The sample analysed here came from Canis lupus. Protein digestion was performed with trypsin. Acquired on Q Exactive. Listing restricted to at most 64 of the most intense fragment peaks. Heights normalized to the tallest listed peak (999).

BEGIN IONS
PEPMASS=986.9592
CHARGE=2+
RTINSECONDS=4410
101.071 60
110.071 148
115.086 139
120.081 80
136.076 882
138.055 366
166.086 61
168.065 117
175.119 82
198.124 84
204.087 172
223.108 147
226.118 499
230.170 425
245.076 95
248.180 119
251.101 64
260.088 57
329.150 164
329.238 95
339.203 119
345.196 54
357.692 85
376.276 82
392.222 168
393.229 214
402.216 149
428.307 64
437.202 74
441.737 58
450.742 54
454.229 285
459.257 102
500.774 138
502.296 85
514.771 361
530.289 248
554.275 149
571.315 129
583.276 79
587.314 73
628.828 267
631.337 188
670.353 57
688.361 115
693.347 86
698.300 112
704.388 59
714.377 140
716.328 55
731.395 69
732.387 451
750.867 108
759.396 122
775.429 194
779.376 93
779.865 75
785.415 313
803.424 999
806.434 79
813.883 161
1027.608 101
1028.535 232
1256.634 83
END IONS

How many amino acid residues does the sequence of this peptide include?
Residues: 15.

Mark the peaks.
  166.086 y1
  329.150 y2
  393.229 b1
  530.289 b2
  631.337 b3
  732.387 b4
  803.424 b5
  1028.535 b7
  514.771 b7 2+
  571.315 b8 2+
  1256.634 b9
  628.828 b9 2+
  693.347 b10 2+
  750.867 b11 2+
  779.376 b12 2+
  714.377 b4-H2O
  785.415 b5-H2O
  813.883 b13-H2O 2+
  502.296 a2
  704.388 a4
  775.429 a5
  198.124 int PQ-CO
  223.108 int SY-CO
  226.118 int PQ
  245.076 int DE
  251.101 int SY
  260.088 int DGS
  339.203 int PQL
  454.229 int PQLD
  583.276 int PQLDE
  698.300 int PQLDED
  101.071 imm(Q)
  110.071 imm(H)
  120.081 imm(F)
  136.076 imm(Y)
  230.170 cleaved tag

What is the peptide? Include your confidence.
{"[TMT6plex]-YHTTAPQLDEDGSYF": 0.99}

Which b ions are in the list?
b1, b2, b3, b4, b5, b7, b8, b9, b10, b11 and b12.

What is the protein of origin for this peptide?
Ig-like domain-containing protein (A0A8C0M3A1), residues 477 to 491 (shared; other genes: 3).

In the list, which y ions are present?
y1 and y2.

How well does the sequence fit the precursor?
m/z (calc) = 986.9599; error = -0.7 ppm.